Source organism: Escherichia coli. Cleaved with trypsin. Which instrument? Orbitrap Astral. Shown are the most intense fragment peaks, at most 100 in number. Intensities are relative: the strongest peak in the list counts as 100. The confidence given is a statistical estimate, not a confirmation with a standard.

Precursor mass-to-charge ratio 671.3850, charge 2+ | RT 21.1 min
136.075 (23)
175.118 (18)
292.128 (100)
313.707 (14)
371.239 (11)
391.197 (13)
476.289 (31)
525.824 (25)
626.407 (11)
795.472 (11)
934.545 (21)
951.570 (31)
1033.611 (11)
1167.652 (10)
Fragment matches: imm(Y) 136.08, y1 175.12, b2 292.13, y5++ 313.71, y3 371.24, b3 391.20, y8++ 476.29, y9++ 525.82, y5 626.41, y8-NH3 934.55, y8 951.57, y9-NH3 1033.61, b10 1167.65
Peptide: YQVPVEVRPVR 99%
Modified residues: none
Error: -0.8 ppm
Matched intensity: 97%
Bonds covered: 5 of 10
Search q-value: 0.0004
Species: Escherichia coli
Precursor neutral mass: 1340.755 Da
Peptide ends: one end was not made by the enzyme
Residues whose order the peaks leave open: Y1-Q2, P4-E6, V7-R8, P9-V10